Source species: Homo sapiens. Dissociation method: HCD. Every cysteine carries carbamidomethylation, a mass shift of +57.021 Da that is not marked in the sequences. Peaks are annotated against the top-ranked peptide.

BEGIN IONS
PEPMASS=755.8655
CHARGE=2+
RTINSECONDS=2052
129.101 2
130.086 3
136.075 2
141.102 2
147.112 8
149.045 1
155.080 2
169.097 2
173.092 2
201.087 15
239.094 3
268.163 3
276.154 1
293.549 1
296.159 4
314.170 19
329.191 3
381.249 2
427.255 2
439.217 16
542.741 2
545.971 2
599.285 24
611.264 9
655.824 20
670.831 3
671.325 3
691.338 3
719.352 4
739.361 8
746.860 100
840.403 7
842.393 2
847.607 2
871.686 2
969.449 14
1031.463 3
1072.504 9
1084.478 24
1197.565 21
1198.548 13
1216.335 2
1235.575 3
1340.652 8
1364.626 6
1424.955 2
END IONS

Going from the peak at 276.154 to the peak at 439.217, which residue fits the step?
Here the gap is 163.063, a match for tyrosine (Y) with its residue mass of 163.063.

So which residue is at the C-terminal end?
Lysine [K].

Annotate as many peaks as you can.
y1 = 147.112; y2 = 276.154; y3 = 439.217; y5 = 611.264; y6 = 739.361; y7 = 840.403; y8 = 969.449; y9 = 1084.478; y9^2+ = 542.741; y10 = 1197.565; y10^2+ = 599.285; y11^2+ = 655.824; y12^2+ = 691.338; b2 = 201.087; b3 = 314.170; b4 = 427.255; b6 = 671.325; b10 = 1072.504; b11 = 1235.575; b12 = 1364.626; y1-H2O = 129.101; y1-NH3 = 130.086; b3-H2O = 296.159; a2 = 173.092; precursor-H2O^2+ = 746.860; immonium Y = 136.075

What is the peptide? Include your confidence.
1) Q[Deamidated]AILDETKGDYEK: 99%

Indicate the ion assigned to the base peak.
That's precursor-H2O^2+ at m/z 746.860, in other words the whole peptide after loss of water.

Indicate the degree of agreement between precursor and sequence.
Calculated m/z 755.8672 implies an error of -2.3 ppm.

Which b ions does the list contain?
b2, b3, b4, b6, b10, b11 and b12.

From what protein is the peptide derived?
Annexin A1 (ANXA1, P04083), residues 325 to 337.